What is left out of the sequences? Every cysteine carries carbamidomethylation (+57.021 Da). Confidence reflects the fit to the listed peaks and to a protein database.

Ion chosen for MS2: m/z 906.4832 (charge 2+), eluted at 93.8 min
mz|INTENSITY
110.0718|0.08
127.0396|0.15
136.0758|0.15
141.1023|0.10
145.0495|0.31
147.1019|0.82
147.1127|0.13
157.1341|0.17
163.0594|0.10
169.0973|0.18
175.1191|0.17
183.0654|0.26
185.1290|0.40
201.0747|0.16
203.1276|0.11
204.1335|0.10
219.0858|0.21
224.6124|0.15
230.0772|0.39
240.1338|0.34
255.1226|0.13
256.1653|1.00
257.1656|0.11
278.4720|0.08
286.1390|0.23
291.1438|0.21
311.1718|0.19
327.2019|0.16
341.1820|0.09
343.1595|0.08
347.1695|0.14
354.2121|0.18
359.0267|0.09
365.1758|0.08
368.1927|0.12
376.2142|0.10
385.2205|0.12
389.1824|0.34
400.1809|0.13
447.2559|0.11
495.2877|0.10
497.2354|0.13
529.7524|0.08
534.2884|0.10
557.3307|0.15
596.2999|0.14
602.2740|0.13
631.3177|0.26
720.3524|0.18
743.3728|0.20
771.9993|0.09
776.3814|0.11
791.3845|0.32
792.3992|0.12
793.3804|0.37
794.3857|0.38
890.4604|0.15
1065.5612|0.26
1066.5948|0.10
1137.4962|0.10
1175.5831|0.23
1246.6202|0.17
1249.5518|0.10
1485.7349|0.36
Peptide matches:
#1 ALAAPAAAGEVVAGEASTAGK - 98%
Molecular formula: C77H130N22O28
Precursor mass error: +5.2 ppm
Explained intensity: 39%
Backbone bonds with an ion: 13 of 20
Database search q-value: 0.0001
Protein's organism: Chlamydomonas reinhardtii
Residues the ladder does not order: A1-L2, P5-A6, G9-V11, G14-E15, A16-S17, T18-A19
Fragment matches: 256.17 [b(3)] | 185.13 [b(2)] | 1485.73 [y(17)] | 240.13 [internal AAP] | 791.38 [y(9)] | 286.14 [internal GEV] | 1175.58 [y(13)] | 743.37 [y(17) 2+] | 311.17 [internal AAPA] | 720.35 [y(8)] | 1246.62 [y(14)] | 157.13 [a(2)] | 327.20 [b(4)] | 890.46 [y(10)] | 147.11 [y(1)] | 497.24 [internal PAAAGE] | 368.19 [internal PAAAG] | 534.29 [y(6)] | 495.29 [b(6)] | 204.13 [y(2)] | 376.21 [y(4)]

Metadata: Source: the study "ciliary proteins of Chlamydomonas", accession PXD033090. The origin of the sample is Chlamydomonas reinhardtii. The sample: strain: 21gr (CC-1690, mt+); genotype: wild type; material: cilia. The digestion used trypsin. Fragmentation was carried out by HCD, with Q Exactive HF as the instrument.